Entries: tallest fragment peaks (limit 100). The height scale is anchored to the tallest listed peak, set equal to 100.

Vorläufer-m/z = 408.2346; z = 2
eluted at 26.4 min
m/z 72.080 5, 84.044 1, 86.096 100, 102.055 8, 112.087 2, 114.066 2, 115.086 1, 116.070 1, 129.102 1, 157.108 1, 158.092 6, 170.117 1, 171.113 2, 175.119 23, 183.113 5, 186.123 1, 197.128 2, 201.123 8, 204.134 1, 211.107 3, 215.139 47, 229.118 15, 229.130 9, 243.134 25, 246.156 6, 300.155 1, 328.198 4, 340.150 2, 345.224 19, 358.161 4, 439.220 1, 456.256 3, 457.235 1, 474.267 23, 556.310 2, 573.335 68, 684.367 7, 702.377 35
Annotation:
ion	m/z
imm V	72.080
imm E-H2O	84.044
imm L/I	86.096
imm E	102.055
imm R-NH3	112.087
y1-H2O	157.108
y1-NH3	158.092
internal VA	171.113
y1	175.119
internal EV-CO	201.123
internal EV-H2O	211.107
a2	215.139
internal EV	229.118
y2-NH3	229.130
b2	243.134
y2	246.156
internal EVA	300.155
y3-NH3	328.198
internal EVE-H2O	340.150
y3	345.224
internal EVE	358.161
y4-H2O	456.256
y4-NH3	457.235
y4	474.267
y5-NH3	556.310
y5	573.335
y6-H2O	684.367
y6	702.377
Suggested sequence: IEVEVAR (confidence 0.99)
Mods: none; Formula: C35H62N10O12; Error: -0.3 ppm; Cleavages seen: 6 of 6; Protein's organism: Prevotella intermedia; Measured neutral mass: 814.455 Da; Residues the ladder does not order: none

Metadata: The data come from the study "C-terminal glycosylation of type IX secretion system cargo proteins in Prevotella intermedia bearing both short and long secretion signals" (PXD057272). Biological source: Prevotella intermedia ATCC 25611 = DSM 20706. The sample: strain: ATCC 25611; medium: brain-heart infusion and tryptic soy broth with hemin, vitamin K and cysteine; time: 24 h growth. For digestion, trypsin was used. Data acquired on Orbitrap Fusion Lumos.